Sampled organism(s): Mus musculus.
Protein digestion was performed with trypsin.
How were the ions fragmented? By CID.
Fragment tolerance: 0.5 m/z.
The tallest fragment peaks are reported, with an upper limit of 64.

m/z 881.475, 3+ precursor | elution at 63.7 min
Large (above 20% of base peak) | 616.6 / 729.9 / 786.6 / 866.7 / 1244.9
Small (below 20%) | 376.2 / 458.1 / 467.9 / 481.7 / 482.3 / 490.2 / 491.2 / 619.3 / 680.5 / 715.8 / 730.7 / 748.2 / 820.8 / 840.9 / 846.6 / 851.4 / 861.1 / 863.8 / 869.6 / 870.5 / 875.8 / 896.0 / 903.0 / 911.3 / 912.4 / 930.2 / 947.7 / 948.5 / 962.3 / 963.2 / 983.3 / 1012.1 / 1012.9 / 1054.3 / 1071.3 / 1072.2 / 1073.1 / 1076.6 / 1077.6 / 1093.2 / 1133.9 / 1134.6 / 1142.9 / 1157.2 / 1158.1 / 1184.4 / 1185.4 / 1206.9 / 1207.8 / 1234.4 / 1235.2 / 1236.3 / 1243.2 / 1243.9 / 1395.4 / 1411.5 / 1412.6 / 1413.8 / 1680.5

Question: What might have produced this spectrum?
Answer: [+229.1629]-VEFK[+229.1629]PGDQVIC[+57.0215]YEENK[+229.1629] [firm, 99%]

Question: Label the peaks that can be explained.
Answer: 376.2 is y1, 458.1 is b2, 481.7 is b4(2+), 490.2 is y2, 491.2 is y2 iso1, 616.6 is b7(2+), 619.3 is y3, 680.5 is b8(2+), 729.9 is b9(2+), 748.2 is y4, 786.6 is b10(2+), 840.9 is y12(2+), 866.7 is b11(2+), 911.3 is y5, 912.4 is y5 iso1, 1012.9 is b13(2+), 1054.3 is y6-NH3, 1071.3 is y6, 1072.2 is y6 iso1, 1133.9 is b15(2+), 1158.1 is y15(2+), 1184.4 is y7, 1185.4 is y7 iso1, 1411.5 is y9, 1680.5 is y12